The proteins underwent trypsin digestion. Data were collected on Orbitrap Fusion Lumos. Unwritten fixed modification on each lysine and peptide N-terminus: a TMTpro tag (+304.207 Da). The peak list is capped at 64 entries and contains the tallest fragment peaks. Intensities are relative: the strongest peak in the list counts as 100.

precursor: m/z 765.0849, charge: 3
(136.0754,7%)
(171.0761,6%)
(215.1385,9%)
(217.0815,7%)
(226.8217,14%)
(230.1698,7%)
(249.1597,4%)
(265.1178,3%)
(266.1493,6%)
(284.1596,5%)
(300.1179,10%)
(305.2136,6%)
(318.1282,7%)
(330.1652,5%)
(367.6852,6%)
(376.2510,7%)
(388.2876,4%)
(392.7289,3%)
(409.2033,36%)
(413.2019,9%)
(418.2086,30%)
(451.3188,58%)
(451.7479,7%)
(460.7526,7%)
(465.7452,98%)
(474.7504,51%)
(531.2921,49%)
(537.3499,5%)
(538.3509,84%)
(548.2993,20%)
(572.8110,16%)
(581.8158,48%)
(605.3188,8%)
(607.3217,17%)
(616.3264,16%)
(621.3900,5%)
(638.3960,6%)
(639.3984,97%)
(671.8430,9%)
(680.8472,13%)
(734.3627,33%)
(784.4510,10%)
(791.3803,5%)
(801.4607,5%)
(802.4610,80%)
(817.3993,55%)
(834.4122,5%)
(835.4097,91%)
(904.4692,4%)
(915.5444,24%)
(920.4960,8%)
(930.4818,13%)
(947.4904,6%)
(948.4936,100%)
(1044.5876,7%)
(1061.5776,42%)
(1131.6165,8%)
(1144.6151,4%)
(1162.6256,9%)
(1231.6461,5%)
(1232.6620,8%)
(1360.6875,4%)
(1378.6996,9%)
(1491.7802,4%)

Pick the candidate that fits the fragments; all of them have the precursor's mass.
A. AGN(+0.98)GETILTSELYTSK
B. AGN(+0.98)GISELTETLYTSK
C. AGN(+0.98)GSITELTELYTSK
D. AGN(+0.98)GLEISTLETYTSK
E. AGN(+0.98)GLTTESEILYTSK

AGN(+0.98)GETILTSELYTSK, candidate A. Tally of matched b and y ions: 18 for A, 10 for B, 12 for C, 8 for D and 11 for E.

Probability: 99%
Annotation: 451.3188: y(1), 538.3509: y(2), 639.3984: y(3), 802.4610: y(4), 915.5444: y(5), 1044.5876: y(6), 1131.6165: y(7), 1232.6620: y(8), 376.2510: b(1), 548.2993: b(3), 605.3188: b(4), 734.3627: b(5), 835.4097: b(6), 948.4936: b(7), 1061.5776: b(8), 1162.6256: b(9), 1378.6996: b(11), 1491.7802: b(12), 621.3900: y(3)-H2O, 784.4510: y(4)-H2O, 392.7289: y(4)-H2O 2+, 817.3993: b(6)-H2O, 930.4818: b(7)-H2O, 1144.6151: b(9)-H2O, 1231.6461: b(10)-H2O, 1360.6875: b(11)-H2O, 920.4960: a(7), 215.1385: internal TI, 217.0815: internal SE, 265.1178: internal YT, 300.1179: internal TSE-H2O, 318.1282: internal TSE, 330.1652: internal SEL, 136.0754: Imm-Y, 305.2136: cleaved tag